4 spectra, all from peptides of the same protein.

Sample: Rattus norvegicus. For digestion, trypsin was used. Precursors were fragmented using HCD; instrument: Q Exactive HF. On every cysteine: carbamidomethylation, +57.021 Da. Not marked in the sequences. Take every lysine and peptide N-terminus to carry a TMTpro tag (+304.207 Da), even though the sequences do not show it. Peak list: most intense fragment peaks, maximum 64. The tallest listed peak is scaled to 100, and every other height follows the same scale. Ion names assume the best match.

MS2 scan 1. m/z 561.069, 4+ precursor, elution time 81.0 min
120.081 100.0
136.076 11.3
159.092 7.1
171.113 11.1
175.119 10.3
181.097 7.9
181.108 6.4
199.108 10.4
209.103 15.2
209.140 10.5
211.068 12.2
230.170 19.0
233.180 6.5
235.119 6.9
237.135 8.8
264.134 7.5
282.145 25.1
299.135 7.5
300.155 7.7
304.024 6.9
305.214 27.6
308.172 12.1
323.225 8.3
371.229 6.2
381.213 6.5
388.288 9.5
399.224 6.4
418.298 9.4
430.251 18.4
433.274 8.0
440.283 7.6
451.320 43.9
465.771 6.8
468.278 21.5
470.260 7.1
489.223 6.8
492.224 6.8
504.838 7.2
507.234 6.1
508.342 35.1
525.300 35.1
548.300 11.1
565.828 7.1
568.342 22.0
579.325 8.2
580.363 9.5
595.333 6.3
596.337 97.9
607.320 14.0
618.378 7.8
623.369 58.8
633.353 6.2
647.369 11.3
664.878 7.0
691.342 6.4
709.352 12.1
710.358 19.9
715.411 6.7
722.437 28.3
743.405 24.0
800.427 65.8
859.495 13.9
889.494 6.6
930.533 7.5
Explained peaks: 120.081: F immonium, 596.337: b3, 800.427: b5, 623.369: y3, 451.320: y1, 525.300: b2, 508.342: y2, 722.437: y4, 305.214: tag ion, 282.145: int(PTT-H2O), 743.405: b4, 568.342: a3, 468.278: b1, 430.251: y5^2+, 209.103: int(AH), 607.320: int(PTTVAH), 859.495: y5, 308.172: int(VAH), 136.076: Y immonium, 171.113: int(GL), 209.140: int(HV-CO), 199.108: int(PT), 237.135: int(HV), 181.097: int(PT-H2O), 300.155: int(PTT), 440.283: a1, 930.533: y6, 565.828: y8^2+, 470.260: int(PTTVA), 664.878: y10^2+, 465.771: y6^2+, 715.411: a4, 399.224: int(PTTV), 181.108: int(AH-CO)
Leading candidate: YGAFGLPTTVAHVDGK - confident

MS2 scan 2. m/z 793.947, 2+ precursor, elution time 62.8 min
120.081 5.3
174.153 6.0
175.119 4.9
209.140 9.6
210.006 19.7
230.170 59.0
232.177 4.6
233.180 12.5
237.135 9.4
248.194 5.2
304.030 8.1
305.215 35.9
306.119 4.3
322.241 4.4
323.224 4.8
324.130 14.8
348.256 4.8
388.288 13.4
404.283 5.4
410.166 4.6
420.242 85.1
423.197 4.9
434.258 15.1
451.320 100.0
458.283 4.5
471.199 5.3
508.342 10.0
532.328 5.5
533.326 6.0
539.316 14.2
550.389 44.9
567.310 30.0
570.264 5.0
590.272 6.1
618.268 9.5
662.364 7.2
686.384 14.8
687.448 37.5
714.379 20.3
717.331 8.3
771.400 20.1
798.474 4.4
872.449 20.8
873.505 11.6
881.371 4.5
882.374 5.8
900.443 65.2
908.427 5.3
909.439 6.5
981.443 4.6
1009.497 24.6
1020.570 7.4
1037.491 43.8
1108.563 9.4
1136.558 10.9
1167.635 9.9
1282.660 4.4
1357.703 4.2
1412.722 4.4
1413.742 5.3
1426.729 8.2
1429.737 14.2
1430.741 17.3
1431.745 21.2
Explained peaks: 451.320: y1, 420.242: b1, 900.443: b5, 550.389: y2, 687.448: y3, 305.215: tag ion, 567.310: b2, 872.449: a5, 714.379: b3, 771.400: b4, 686.384: a3, 324.130: int(GEH), 539.316: a2, 873.505: y5, 209.140: int(HV-CO), 237.135: int(HV), 120.081: F immonium, 471.199: int(FGEH), 423.197: int(GEHV), 798.474: y4-H2O, 306.119: int(GEH-H2O)
Leading candidate: DFFGEHVK - confident

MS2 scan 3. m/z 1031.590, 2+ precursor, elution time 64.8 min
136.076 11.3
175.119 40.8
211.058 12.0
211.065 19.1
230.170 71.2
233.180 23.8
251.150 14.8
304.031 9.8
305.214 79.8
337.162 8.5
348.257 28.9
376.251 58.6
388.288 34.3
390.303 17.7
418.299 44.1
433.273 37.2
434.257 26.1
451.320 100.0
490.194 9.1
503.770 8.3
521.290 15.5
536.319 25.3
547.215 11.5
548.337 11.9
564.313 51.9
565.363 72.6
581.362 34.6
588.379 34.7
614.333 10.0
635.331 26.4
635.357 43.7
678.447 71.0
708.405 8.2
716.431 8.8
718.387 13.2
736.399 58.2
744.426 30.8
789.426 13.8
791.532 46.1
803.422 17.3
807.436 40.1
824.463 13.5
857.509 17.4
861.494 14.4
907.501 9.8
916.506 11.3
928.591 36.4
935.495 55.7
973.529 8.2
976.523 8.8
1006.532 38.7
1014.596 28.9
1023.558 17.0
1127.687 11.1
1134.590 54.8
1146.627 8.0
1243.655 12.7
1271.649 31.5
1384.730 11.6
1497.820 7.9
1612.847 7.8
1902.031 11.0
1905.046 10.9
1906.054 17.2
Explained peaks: 451.320: y1, 305.214: tag ion, 565.363: y2, 678.447: y3, 376.251: b1, 736.399: b5, 935.495: b7, 1134.590: b9, 564.313: b3, 791.532: y4, 635.357: b4, 807.436: b6, 1006.532: b8, 433.273: b2, 928.591: y5, 1271.649: b10, 348.257: a1, 536.319: a3, 251.150: int(HL), 789.426: b6-H2O, 718.387: b5-H2O, 1243.655: a10, 548.337: y2-NH3, 1384.730: b11, 1127.687: y7, 907.501: a7, 337.162: int(AQH), 708.405: a5, 1497.820: b12
Leading candidate: AGMATAQAQHLLNK - confident

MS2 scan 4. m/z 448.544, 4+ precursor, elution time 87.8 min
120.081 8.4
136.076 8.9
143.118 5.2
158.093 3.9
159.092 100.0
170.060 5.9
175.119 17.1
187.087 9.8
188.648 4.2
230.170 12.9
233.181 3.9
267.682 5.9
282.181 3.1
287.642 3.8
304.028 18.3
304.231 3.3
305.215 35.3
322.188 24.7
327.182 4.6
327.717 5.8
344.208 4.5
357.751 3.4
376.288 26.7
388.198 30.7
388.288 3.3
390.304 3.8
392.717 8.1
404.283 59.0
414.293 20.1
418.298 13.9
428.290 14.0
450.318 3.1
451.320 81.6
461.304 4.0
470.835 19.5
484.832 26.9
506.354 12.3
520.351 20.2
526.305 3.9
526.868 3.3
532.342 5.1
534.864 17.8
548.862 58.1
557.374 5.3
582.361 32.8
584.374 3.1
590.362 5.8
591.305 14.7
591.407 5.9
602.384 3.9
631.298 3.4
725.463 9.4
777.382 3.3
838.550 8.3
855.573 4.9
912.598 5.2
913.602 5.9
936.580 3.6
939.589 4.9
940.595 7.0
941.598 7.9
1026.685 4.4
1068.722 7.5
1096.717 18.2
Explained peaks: 451.320: y1, 548.862: b8^2+, 305.215: tag ion, 582.361: y2, 484.832: b6^2+, 520.351: b7^2+, 1096.717: b8, 428.290: b5^2+, 418.298: b1, 725.463: b4-NH3, 838.550: b5-NH3, 1068.722: a8, 327.717: b3-NH3^2+, 557.374: b2-NH3, 855.573: b5, 390.304: a1, 936.580: y6, 282.181: int(PAL)
Leading candidate: LRPALLAGIMK - confident

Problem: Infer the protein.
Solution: Glutathione S-transferase kappa 1 (Gstk1, P24473).

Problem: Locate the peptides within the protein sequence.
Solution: LRPALLAGIMK (39-49), DFFGEHVK (86-93), AGMATAQAQHLLNK (145-158), YGAFGLPTTVAHVDGK (178-193).

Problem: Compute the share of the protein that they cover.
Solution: 22% of the protein: 49 of 226 residues.